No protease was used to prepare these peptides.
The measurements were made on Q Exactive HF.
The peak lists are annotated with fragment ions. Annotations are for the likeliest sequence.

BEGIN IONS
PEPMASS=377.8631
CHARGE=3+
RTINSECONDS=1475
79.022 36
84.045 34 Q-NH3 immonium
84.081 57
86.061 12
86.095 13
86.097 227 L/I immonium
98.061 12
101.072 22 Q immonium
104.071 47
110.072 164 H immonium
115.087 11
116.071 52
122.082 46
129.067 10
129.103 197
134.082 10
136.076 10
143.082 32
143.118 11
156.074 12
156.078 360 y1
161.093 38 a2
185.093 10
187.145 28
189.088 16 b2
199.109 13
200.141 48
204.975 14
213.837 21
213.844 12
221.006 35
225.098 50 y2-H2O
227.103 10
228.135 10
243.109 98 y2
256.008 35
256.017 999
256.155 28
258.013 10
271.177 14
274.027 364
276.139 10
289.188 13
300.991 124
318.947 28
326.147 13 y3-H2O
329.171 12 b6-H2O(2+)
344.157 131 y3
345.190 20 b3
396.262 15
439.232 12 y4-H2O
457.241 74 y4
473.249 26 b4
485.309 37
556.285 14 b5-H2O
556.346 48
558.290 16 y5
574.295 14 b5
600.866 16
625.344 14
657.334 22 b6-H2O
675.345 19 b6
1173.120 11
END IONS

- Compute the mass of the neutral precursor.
  First m/z − 1.00728, then × 3: 1130.567 Da.

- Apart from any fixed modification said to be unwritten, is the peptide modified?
  No.

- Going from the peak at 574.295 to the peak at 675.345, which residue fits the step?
  Gap: 101.050 | Match: threonine (T) | Residue mass: 101.048

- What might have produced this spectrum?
  STRQTTITSH [0.99]

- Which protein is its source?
  DNA (cytosine-5)-methyltransferase 1 (DNMT1, P26358, Homo sapiens), residues 161 to 170.

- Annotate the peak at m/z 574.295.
  m/z 574.295 is due to b5, that is, the first 5 residues (STRQT), charge 1+.

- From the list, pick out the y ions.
  y1, y2, y3, y4 and y5.